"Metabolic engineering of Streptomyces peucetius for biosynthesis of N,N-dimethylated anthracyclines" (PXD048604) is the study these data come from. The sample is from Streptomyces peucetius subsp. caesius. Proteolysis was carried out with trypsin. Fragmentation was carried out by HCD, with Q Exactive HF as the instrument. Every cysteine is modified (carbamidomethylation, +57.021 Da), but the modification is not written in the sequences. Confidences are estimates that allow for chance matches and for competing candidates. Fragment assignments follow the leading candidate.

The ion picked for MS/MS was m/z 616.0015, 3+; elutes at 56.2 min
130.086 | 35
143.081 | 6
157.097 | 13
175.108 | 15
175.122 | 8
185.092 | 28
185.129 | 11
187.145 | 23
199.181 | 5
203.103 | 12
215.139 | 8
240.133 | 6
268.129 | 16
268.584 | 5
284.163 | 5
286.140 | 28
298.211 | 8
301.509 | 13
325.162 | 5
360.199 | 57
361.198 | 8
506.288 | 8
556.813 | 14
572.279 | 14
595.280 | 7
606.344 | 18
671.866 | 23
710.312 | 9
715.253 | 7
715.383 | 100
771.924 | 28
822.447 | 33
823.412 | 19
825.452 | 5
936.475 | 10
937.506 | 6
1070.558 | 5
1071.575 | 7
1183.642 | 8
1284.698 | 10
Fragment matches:
y1 175.122
y3 360.199
y5 572.279
y9^2+ 506.288
y10^2+ 556.813
y11^2+ 606.344
y12^2+ 671.866
y13^2+ 715.383
y14^2+ 771.924
y15^2+ 822.447
b2 203.103
b2-18 185.092
b3-18 286.140
a2 175.108
internal TL-28 187.145
internal TL 215.139
Top candidate: TTTLSMVTGLLRPDQGR
Confidence: secure
Mass error: +2.6 ppm
Backbone bonds with an ion: 10 of 16
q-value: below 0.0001
From protein: ABC transporter ATP-binding protein (OGH68_15785, A0ABY6IA03)
Organism: Streptomyces peucetius